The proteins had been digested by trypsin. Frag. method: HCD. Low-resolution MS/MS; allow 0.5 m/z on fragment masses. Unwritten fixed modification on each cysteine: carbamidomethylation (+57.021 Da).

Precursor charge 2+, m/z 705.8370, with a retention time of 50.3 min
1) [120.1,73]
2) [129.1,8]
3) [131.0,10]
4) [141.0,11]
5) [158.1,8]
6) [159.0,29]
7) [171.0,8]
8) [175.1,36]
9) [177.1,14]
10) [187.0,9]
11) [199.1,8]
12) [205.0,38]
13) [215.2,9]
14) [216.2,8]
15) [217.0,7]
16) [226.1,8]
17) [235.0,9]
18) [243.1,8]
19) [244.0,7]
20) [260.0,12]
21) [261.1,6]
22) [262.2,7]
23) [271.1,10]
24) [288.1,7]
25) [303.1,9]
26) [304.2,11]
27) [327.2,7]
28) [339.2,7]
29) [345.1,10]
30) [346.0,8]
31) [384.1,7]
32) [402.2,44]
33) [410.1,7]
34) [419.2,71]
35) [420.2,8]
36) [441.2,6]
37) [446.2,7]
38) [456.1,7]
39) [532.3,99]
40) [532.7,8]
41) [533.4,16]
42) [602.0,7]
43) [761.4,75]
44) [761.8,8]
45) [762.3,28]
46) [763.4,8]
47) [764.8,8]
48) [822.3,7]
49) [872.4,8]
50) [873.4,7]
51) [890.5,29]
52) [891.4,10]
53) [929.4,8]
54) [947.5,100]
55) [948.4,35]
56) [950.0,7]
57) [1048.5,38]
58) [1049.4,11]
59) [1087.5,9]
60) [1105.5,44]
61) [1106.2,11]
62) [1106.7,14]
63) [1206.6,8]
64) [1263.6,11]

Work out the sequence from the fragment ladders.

The precursor at m/z 705.8370 with charge 2+ has a neutral mass of 1409.659 Da.

Start at 19.018 (water plus a proton) and follow the y series from the C-terminus:
y1 175.1: +156.1 = R
y3 419.2: +244.1 = a gap (could be D + E, or F + P, or L/I + M, or M(+15.99) + P, in either order)
y4 532.3: +113.1 = L/I
y(n) 761.4: +229.1 = a gap (could be D + N, or K/Q + T, in either order)
y(n) 890.5: +129.1 = E
y(n) 947.5: +57.0 = G
y(n) 1048.5: +101.0 = T
y(n) 1105.5: +57.0 = G
y(n) 1206.6: +101.1 = T
y(n) 1263.6: +57.0 = G
Difference between MH+ and the last y ion: 147.1 = F

From these steps alone: FGTGTGE<gap 229.1>L<gap 244.1>R. Leu and Ile weigh the same, so both are written L.

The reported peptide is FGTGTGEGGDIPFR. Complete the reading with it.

229.1 Da is GGD, whose residues add up to 229.070.
244.1 Da is PF, whose residues add up to 244.121.
The whole peptide comes to 1409.658 Da, against 1409.659 measured.

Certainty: very high
What each peak is:
  158.1 y1-NH3
  175.1 y1
  177.1 a2
  187.0 b2-H2O
  205.0 b2
  288.1 b3-H2O
  304.2 y2-H2O
  345.1 b4-H2O
  402.2 y3-NH3
  419.2 y3
  420.2 y3 iso1
  446.2 b5-H2O
  532.3 y4
  761.4 y7
  872.4 y8-H2O
  890.5 y8
  891.4 y8 iso1
  929.4 y9-H2O
  947.5 y9
  948.4 y9 iso1
  1048.5 y10
  1049.4 y10 iso1
  1087.5 y11-H2O
  1105.5 y11
  1206.6 y12
  1263.6 y13